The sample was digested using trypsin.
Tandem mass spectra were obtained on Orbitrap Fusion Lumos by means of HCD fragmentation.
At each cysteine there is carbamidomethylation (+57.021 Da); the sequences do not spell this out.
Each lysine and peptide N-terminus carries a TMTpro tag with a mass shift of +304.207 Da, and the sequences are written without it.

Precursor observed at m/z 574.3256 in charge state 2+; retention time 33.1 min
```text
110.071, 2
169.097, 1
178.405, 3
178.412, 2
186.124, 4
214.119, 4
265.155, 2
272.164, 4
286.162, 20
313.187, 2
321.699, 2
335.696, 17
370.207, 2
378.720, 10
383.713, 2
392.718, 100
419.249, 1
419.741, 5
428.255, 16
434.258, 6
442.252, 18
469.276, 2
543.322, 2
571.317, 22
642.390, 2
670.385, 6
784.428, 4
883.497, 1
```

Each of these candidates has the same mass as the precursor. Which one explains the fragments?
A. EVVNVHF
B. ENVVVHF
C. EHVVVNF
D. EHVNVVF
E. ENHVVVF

EHVNVVF, listed as D.

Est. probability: 0.95
Matched peaks: immonium H 110.071, internal-VN-CO 186.124, internal-VN 214.119, y2 265.155, internal-VNV 313.187, b4-H2O(2+) 383.713, b4(2+) 392.718, b1 434.258, b5(2+) 442.252, a2 543.322, b2 571.317, a3 642.390, b3 670.385, b4 784.428, b5 883.497